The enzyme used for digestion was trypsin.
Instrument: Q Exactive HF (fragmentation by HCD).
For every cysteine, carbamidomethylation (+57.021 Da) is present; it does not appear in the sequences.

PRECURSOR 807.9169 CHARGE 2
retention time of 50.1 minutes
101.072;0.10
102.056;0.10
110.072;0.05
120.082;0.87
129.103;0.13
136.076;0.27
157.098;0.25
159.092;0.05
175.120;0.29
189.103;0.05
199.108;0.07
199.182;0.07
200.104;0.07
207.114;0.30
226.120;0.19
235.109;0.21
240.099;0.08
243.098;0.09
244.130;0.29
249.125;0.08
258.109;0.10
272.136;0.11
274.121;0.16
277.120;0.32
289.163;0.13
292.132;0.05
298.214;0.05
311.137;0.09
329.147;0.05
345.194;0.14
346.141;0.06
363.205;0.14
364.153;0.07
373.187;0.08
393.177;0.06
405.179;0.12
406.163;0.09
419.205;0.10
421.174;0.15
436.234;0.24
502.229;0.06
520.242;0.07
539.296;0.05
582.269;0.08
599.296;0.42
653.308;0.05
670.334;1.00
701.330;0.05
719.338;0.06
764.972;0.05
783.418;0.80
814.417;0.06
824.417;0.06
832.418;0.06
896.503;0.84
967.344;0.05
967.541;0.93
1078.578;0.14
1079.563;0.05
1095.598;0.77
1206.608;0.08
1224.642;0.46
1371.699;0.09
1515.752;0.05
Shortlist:
#1 VGSFEQALIAYFNR | 0.99
PTMs: none
Elemental formula: C75H111N19O21
Precursor error: -0.6 ppm
Share of listed intensity explained: 91%
Cleavages seen: 13 of 13
Precursor neutral mass: 1613.819 Da
Ions assigned:
y5: 670.334
y8: 967.541
Imm-F: 120.082
y7: 896.503
y6: 783.418
y9: 1095.598
y10: 1224.642
y4: 599.296
int(FE): 277.120
int(SF-CO): 207.114
y1: 175.120
b3: 244.130
Imm-Y: 136.076
b2: 157.098
y3: 436.234
int(SF): 235.109
b3-H2O: 226.120
int(GSF-H2O): 274.121
int(GSFE): 421.174
y9-NH3: 1078.578
a2: 129.103
y2: 289.163
int(FEQ): 405.179
y2-NH3: 272.136
Imm-Q: 101.072
Imm-E: 102.056
int(EQ): 258.109
y3-NH3: 419.205
int(EQA-H2O): 311.137
y11: 1371.699
int(EQ-H2O): 240.099
int(FE-CO): 249.125
b4-H2O: 373.187
y4-NH3: 582.269
int(QA): 200.104
int(SFE): 364.153
b5: 520.242
b8: 832.418
b8-H2O: 814.417
b5-H2O: 502.229
int(SFE-H2O): 346.141
b7: 719.338
int(GSF): 292.132
int(ALI): 298.214
int(EQA): 329.147
y13: 1515.752
b7-H2O: 701.330
y5-NH3: 653.308